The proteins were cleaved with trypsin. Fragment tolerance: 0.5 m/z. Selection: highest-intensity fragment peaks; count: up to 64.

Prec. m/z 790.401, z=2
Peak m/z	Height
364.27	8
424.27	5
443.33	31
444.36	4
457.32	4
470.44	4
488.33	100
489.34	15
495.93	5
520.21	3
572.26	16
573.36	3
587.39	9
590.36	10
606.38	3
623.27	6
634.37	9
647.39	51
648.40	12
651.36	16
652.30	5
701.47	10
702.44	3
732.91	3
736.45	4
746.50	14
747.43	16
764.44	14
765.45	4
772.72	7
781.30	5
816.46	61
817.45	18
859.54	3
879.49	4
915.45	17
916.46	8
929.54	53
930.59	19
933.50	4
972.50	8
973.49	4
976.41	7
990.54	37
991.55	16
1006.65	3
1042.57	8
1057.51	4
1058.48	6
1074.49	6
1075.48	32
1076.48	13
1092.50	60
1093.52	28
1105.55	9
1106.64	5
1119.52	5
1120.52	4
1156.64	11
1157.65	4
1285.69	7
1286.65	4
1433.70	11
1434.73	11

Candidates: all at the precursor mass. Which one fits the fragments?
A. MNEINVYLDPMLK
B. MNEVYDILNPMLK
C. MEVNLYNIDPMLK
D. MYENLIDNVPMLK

Answer: D

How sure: 0.90
Peak assignments:
  424.27 b3
  488.33 y4
  489.34 y4 isotope
  520.21 b4-H2O
  587.39 y5
  623.27 a5
  634.37 b5-NH3 or y11-H2O²⁺
  651.36 b5
  652.30 b5 isotope
  701.47 y6
  702.44 y6 isotope
  736.45 a6
  747.43 b6-NH3
  764.44 b6
  765.45 b6 isotope
  816.46 y7
  817.45 y7 isotope
  879.49 b7
  929.54 y8
  930.59 y8 isotope
  976.41 b8-NH3
  1042.57 y9
  1074.49 b9-H2O
  1075.48 b9-NH3
  1076.48 b9-NH3 isotope
  1092.50 b9
  1093.52 b9 isotope
  1156.64 y10
  1157.65 y10 isotope
  1285.69 y11
  1286.65 y11 isotope
  1433.70 b12
  1434.73 b12 isotope